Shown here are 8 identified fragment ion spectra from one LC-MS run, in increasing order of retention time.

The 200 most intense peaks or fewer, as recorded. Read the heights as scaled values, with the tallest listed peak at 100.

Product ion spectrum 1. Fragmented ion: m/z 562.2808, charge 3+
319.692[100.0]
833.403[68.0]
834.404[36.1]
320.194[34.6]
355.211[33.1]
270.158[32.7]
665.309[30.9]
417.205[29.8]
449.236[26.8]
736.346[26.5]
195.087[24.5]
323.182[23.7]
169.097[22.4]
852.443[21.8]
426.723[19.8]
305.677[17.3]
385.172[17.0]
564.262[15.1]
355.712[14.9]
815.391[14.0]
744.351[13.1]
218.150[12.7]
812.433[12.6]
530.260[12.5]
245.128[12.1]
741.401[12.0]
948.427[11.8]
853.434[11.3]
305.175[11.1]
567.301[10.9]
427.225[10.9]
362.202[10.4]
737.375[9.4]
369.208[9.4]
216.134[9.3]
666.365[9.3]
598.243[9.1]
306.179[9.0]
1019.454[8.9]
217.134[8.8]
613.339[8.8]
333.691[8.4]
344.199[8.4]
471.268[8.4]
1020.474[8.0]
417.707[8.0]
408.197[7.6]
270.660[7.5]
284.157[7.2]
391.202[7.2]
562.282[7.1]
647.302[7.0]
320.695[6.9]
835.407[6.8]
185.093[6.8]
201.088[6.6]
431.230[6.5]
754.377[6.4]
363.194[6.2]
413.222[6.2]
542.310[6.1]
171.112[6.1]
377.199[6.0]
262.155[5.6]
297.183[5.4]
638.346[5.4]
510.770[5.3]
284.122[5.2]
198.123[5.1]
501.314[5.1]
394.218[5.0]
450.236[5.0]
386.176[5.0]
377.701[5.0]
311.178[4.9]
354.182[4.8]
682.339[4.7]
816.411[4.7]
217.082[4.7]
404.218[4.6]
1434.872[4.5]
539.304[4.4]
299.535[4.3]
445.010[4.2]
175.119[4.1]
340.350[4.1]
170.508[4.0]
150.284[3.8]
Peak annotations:
218.150 → y2
362.202 → y4
449.236 → y5
564.262 → y6
665.309 → y7
736.346 → y8
833.403 → y9
417.205 → y9²⁺
948.427 → y10
1019.454 → y11
195.087 → b2
323.182 → b3
567.301 → b5
284.157 → b5²⁺
666.365 → b6
333.691 → b6²⁺
369.208 → b7²⁺
852.443 → b8
426.723 → b8²⁺
510.770 → b10²⁺
344.199 → y4-H2O
431.230 → y5-H2O
647.302 → y7-H2O
815.391 → y9-H2O
408.197 → y9-H2O²⁺
737.375 → y15-NH3²⁺
305.175 → b3-H2O
562.282 → p³⁺
169.097 → internal-PA
171.112 → internal-VA
198.123 → internal-SK-H2O
216.134 → internal-SK
217.082 → internal-TD
217.134 → internal-PF-CO
245.128 → internal-PF
284.122 → internal-ADP
385.172 → internal-DPAT
530.260 → internal-PFVAD
386.176 → internal-DPAT 13C
417.707 → y9²⁺ 13C
427.225 → b8²⁺ 13C
450.236 → y5 13C
834.404 → y9 13C
835.407 → y9 13C2
Possible peptides:
1) HGKPFVADPATDSGSKA	99%
Mods: none
Monoisotopic mass: 1683.8216 Da

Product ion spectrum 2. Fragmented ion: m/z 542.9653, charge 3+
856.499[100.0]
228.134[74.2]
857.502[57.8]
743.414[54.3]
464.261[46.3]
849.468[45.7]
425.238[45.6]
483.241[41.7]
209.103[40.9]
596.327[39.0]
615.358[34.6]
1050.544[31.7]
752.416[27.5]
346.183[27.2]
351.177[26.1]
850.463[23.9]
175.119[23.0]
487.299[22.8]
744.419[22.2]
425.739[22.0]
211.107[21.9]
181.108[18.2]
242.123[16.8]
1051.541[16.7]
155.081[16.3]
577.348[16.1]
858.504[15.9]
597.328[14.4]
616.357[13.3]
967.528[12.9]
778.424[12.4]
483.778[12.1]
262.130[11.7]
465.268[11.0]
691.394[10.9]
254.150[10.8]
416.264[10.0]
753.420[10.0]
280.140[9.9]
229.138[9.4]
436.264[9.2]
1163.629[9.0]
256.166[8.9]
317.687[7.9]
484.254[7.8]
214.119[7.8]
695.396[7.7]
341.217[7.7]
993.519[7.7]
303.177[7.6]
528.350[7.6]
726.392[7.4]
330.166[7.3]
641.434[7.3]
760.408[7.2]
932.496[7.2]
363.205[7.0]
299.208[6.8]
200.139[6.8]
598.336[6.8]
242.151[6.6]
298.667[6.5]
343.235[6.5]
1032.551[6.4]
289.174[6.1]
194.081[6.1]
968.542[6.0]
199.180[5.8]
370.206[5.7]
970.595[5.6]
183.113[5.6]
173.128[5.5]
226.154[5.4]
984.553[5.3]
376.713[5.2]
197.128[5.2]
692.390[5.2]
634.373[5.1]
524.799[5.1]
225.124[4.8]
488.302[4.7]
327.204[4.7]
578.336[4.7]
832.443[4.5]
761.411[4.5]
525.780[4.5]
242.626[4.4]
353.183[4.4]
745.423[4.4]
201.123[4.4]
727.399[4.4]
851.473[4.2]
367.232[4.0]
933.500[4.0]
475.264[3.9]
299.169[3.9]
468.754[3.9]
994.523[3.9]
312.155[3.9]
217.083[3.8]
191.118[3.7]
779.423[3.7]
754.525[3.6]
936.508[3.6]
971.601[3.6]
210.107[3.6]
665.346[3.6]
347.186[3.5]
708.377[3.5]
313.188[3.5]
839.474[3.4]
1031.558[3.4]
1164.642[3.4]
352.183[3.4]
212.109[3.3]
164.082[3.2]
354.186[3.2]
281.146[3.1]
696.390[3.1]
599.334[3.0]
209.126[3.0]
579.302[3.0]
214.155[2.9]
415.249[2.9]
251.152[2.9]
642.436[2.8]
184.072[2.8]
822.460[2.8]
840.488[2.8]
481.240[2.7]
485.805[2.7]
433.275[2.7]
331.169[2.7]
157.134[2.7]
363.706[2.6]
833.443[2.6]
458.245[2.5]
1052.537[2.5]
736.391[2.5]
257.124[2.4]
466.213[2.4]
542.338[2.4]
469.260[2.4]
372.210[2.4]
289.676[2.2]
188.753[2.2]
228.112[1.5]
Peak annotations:
175.119 → y1
346.183 → y3
483.241 → y4
242.123 → y4²⁺
596.327 → y5
298.667 → y5²⁺
695.396 → y6
752.416 → y7
376.713 → y7²⁺
849.468 → y8
425.238 → y8²⁺
936.508 → y9
468.754 → y9²⁺
993.519 → y10
1050.544 → y11
525.780 → y11²⁺
1163.629 → y12
209.103 → b2
280.140 → b3
351.177 → b4
464.261 → b5
577.348 → b6
289.174 → b6²⁺
634.373 → b7
317.687 → b7²⁺
691.394 → b8
778.424 → b9
932.496 → b11
1031.558 → b12
466.213 → y4-NH3
579.302 → y5-NH3
832.443 → y8-NH3
262.130 → b3-H2O
760.408 → b9-H2O
181.108 → a2
436.264 → a5
155.081 → internal-PG
214.119 → internal-AAA
251.152 → internal-LH
254.150 → internal-PGV
256.166 → internal-AAL
327.204 → internal-AAAL
367.232 → internal-PGVL
210.107 → b2 13C
242.626 → y4²⁺ 13C
281.146 → b3 13C
289.676 → b6²⁺ 13C
299.169 → y5²⁺ 13C
347.186 → y3 13C
352.183 → b4 13C
425.739 → y8²⁺ 13C
465.268 → b5 13C
469.260 → y9²⁺ 13C
597.328 → y5 13C
598.336 → y5 13C2
599.334 → y5 13C3
753.420 → y7 13C
761.411 → b9-H2O 13C
779.423 → b9 13C
833.443 → y8-NH3 13C
933.500 → b11 13C
994.523 → y10 13C
1051.541 → y11 13C
1052.537 → y11 13C2
1164.642 → y12 13C
Possible peptides:
1) HAAALIGGSPGVLHGNR	99%
Mods: none
Monoisotopic mass: 1625.8750 Da
Further peaks fit a co-eluting peptide: VQLQQALQR (2+, m/z 542.32): b2 228.134, y2 303.177, b3 341.217, y3 416.264, y4 487.299, y5 615.358, y6 743.414, y7 856.499, y8 984.553

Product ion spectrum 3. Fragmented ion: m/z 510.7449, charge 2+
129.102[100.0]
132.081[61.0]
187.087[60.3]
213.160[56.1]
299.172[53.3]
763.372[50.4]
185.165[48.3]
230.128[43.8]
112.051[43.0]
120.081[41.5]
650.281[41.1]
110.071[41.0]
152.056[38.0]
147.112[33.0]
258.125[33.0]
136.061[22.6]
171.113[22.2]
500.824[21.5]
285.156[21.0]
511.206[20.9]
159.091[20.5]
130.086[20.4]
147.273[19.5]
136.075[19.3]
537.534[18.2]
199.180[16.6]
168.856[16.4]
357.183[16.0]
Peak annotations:
147.112 → y1
650.281 → y5
763.372 → y6
258.125 → b2
129.102 → y1-H2O
130.086 → y1-NH3
230.128 → a2
159.091 → imm. W
Possible peptides:
1) AWIDQEMK	90%
Mods: none
Monoisotopic mass: 1019.4746 Da

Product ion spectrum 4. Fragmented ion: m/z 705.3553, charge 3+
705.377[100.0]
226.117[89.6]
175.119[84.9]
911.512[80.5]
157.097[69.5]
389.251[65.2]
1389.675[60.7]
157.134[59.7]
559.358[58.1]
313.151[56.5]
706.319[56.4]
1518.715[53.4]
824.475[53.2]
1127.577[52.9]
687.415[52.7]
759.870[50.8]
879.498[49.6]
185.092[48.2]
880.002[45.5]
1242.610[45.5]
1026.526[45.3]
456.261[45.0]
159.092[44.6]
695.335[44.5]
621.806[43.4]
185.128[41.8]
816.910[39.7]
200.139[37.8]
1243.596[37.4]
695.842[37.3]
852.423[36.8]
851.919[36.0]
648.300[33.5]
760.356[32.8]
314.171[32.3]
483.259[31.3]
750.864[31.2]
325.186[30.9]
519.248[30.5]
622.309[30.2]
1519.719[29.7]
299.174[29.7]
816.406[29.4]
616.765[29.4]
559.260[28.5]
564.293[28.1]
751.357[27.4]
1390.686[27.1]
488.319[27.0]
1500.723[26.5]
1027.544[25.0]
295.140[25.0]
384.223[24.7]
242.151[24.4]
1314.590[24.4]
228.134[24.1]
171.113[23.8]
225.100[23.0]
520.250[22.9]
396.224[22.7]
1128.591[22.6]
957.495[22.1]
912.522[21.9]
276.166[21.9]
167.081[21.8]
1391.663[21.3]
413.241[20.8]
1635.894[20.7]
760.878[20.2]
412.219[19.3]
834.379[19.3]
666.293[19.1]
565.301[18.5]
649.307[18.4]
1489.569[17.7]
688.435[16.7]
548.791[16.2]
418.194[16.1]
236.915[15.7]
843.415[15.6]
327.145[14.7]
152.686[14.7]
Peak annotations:
175.119 → y1
276.166 → y2
389.251 → y3
488.319 → y4
559.358 → y5
687.415 → y6
824.475 → y7
911.512 → y8
456.261 → y8²⁺
1026.526 → y9
1127.577 → y10
564.293 → y10²⁺
1242.610 → y11
621.806 → y11²⁺
1389.675 → y12
695.335 → y12²⁺
1518.715 → y13
759.870 → y13²⁺
816.406 → y14²⁺
851.919 → y15²⁺
185.092 → b2
313.151 → b3
412.219 → b4
483.259 → b5
1500.723 → y13-H2O
750.864 → y13-H2O²⁺
843.415 → y15-NH3²⁺
167.081 → b2-H2O
295.140 → b3-H2O
157.097 → a2
384.223 → a4
157.134 → internal-AI-CO
171.113 → internal-VA
185.128 → internal-AI
200.139 → internal-QV-CO
225.100 → internal-SH
226.117 → internal-PQ
228.134 → internal-QV
299.174 → internal-QVA
314.171 → internal-AIE
325.186 → internal-PQV
396.224 → internal-PQVA
413.241 → internal-VAIE
622.309 → y11²⁺ 13C
695.842 → y12²⁺ 13C
816.910 → y14²⁺ 13C
852.423 → y15²⁺ 13C
912.522 → y8 13C
1390.686 → y12 13C
1519.719 → y13 13C
Possible peptides:
1) SPQVAIEFDTDSHQAVITR	99%
Mods: none
Monoisotopic mass: 2113.0440 Da

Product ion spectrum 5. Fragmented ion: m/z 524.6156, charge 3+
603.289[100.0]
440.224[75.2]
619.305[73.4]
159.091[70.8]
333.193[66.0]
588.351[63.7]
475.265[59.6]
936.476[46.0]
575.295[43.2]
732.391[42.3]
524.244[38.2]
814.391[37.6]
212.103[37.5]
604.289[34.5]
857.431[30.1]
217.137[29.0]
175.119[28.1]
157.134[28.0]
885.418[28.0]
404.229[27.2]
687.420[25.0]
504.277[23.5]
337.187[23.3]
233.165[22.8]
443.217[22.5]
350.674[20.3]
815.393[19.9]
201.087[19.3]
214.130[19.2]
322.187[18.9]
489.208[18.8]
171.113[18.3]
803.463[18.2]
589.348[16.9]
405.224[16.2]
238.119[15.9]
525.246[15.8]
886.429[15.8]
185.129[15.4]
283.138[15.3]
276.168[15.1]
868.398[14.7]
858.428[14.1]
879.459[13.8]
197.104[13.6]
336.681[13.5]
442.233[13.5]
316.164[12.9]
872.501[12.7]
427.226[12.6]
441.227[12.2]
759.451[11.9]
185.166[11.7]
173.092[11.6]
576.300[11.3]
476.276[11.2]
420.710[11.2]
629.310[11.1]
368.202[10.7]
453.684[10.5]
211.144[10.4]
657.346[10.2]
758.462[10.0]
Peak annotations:
333.193 → y2
404.229 → y3
475.265 → y4
588.351 → y5
687.420 → y6
758.462 → y7
872.501 → y8
214.130 → b2
440.224 → b4
603.289 → b5
350.674 → b6²⁺
814.391 → b7
885.418 → b8
443.217 → b8²⁺
316.164 → y2-NH3
197.104 → b2-NH3
212.103 → b4-NH3²⁺
868.398 → b8-NH3
575.295 → a5
857.431 → a8
157.134 → internal-LA-CO
171.113 → internal-AV
185.129 → internal-LA
283.138 → internal-PNA
159.091 → imm. W
441.227 → b4 13C
576.300 → a5 13C
589.348 → y5 13C
604.289 → b5 13C
815.393 → b7 13C
858.428 → a8 13C
886.429 → b8 13C
Possible peptides:
1) GRPEYPNAVLAAWK	99%
Mods: none
Monoisotopic mass: 1570.8256 Da

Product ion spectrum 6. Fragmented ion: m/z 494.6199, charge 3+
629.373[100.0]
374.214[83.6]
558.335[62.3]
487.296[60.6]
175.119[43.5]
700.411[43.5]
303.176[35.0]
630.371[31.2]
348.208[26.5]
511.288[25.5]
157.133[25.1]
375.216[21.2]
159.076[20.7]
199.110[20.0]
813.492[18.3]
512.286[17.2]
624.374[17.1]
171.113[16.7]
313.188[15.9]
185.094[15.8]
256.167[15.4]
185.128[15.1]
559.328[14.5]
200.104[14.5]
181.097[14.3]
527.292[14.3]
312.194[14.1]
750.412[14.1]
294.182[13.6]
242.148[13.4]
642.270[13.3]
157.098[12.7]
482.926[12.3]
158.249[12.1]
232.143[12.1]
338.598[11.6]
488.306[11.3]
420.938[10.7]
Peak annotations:
175.119 → y1
232.143 → y2
303.176 → y3
374.214 → y4
487.296 → y5
558.335 → y6
629.373 → y7
700.411 → y8
813.492 → y9
159.076 → b2
157.133 → internal-IA-CO
171.113 → internal-PT-CO
181.097 → internal-PT-H2O
185.128 → internal-IA
199.110 → internal-PT
200.104 → internal-AQ
242.148 → internal-QL
256.167 → internal-LAA
294.182 → internal-PTI-H2O
312.194 → internal-PTI
313.188 → internal-IAQ
511.288 → internal-PTIAQ
624.374 → internal-PTIAQL
375.216 → y4 13C
630.371 → y7 13C
Possible peptides:
1) SAPTIAQLAAALAAGR	99%
Mods: none
Monoisotopic mass: 1480.8362 Da

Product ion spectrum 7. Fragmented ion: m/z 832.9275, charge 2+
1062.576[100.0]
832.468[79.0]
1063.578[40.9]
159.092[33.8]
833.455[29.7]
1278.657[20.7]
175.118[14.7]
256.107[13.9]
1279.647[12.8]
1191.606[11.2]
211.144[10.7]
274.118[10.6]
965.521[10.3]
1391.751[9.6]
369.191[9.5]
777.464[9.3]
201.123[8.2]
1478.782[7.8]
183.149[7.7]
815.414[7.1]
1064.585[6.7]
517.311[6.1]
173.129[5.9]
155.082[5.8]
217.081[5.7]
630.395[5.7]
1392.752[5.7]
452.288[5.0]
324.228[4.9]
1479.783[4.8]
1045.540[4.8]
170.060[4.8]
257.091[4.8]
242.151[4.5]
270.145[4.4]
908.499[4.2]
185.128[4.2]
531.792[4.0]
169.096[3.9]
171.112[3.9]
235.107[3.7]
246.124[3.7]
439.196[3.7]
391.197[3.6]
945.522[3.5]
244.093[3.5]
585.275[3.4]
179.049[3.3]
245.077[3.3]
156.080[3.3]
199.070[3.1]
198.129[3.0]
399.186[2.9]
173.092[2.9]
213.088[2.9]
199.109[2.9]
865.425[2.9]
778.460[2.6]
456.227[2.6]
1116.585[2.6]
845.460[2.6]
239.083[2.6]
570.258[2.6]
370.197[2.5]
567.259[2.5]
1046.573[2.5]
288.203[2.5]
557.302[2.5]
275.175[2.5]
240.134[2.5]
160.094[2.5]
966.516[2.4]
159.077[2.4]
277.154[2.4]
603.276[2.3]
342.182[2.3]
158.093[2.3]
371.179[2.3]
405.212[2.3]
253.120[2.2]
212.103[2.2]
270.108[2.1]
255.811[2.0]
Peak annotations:
175.118 → y1
288.203 → y2
517.311 → y4
630.395 → y5
777.464 → y6
908.499 → y7
965.521 → y8
1062.576 → y9
531.792 → y9²⁺
1191.606 → y10
1278.657 → y11
1391.751 → y12
1478.782 → y13
274.118 → b2
603.276 → b5
158.093 → y1-NH3
1045.540 → y9-NH3
256.107 → b2-H2O
369.191 → b3-H2O
456.227 → b4-H2O
585.275 → b5-H2O
246.124 → a2
155.082 → internal-PG
173.129 → internal-SL-CO
199.070 → internal-SE-H2O
201.123 → internal-SL
217.081 → internal-SE
242.151 → internal-QL
159.092 → imm. W
160.094 → imm. W 13C
370.197 → b3-H2O 13C
778.460 → y6 13C
966.516 → y8 13C
1063.578 → y9 13C
1064.585 → y9 13C2
1392.752 → y12 13C
1479.783 → y13 13C
Possible peptides:
1) WSLSEPGMFLTQLR	99%
Mods: none
Monoisotopic mass: 1663.8392 Da

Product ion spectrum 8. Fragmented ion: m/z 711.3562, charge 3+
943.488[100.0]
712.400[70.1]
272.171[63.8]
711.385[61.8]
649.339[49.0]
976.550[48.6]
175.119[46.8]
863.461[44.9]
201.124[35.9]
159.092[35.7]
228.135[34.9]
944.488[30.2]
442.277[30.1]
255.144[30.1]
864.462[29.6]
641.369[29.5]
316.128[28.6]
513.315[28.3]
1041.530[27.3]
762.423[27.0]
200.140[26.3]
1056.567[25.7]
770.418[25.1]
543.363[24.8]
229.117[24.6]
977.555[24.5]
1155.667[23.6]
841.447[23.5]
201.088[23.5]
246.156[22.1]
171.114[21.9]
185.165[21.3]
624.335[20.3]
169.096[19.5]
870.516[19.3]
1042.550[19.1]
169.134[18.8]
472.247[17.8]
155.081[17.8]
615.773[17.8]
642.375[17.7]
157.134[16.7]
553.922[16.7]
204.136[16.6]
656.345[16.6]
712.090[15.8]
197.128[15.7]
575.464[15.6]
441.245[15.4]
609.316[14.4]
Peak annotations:
175.119 → y1
272.171 → y2
442.277 → y4
513.315 → y5
641.369 → y6
770.418 → y7
841.447 → y8
1041.530 → y10
316.128 → b2
255.144 → y2-NH3
624.335 → y6-NH3
159.092 → imm. W
642.375 → y6 13C
Possible peptides:
1) WEILEC[Carbamidomethyl]FIEAAEQAGIPR	99%
Mods: carbamidomethylation on C6
Monoisotopic mass: 2131.0408 Da

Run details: Organism: Cupriavidus metallidurans CH34. Cupriavidus metallidurans CH34 and its plasmid-free derivative AE104 were challenged with a toxic metal mix or starved of metals with EDTA and compared with untreated controls. Label-free bottom-up proteomics measured the proteome changes after 3 hours (1.5 cell duplications), in soluble and membrane fractions. Sample conditions: medium: Tris-buffered mineral salt medium with sodium gluconate. Enzyme: trypsin. Fragmentation: HCD; instrument: Orbitrap Exploris 480.